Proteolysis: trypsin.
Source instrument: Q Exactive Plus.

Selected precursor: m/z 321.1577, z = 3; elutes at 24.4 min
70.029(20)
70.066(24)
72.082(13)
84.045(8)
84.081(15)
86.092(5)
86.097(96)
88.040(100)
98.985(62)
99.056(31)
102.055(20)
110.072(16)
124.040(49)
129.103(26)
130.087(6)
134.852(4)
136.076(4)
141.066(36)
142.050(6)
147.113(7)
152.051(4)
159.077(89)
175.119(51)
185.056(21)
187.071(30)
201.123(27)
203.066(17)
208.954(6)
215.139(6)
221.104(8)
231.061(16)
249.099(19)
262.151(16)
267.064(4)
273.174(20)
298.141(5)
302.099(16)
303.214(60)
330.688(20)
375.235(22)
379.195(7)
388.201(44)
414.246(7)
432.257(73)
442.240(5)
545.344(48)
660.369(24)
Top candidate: DADDLQ(+0.98)KR
Assignment confidence: 0.99
Molecular formula: C38H64N12O17; Mass error: +0.0 ppm; Intensity explained: 60%; Precursor neutral mass: 960.451 Da
Explained peaks:
70.029(20) <unassigned>
70.066(24) <unassigned>
72.082(13) <unassigned>
84.045(8) <unassigned>
84.081(15) <immonium K-NH3>
86.092(5) <unassigned>
86.097(96) <immonium L/I>
88.040(100) <a1>
98.985(62) <unassigned>
99.056(31) <unassigned>
102.055(20) <unassigned>
110.072(16) <unassigned>
124.040(49) <unassigned>
129.103(26) <unassigned>
130.087(6) <unassigned>
134.852(4) <unassigned>
136.076(4) <unassigned>
141.066(36) <unassigned>
142.050(6) <unassigned>
147.113(7) <unassigned>
152.051(4) <unassigned>
159.077(89) <a2>
175.119(51) <y1>
185.056(21) <unassigned>
187.071(30) <b2>
201.123(27) <unassigned>
203.066(17) <DD-CO internal>
208.954(6) <unassigned>
215.139(6) <unassigned>
221.104(8) <unassigned>
231.061(16) <DD internal>
249.099(19) <unassigned>
262.151(16) <unassigned>
267.064(4) <unassigned>
273.174(20) <y4^2>
298.141(5) <unassigned>
302.099(16) <b3>
303.214(60) <y2>
330.688(20) <y5^2>
375.235(22) <unassigned>
379.195(7) <y6-H2O^2>
388.201(44) <y6^2>
414.246(7) <y3-H2O>
432.257(73) <y3>
442.240(5) <unassigned>
545.344(48) <y4>
660.369(24) <y5>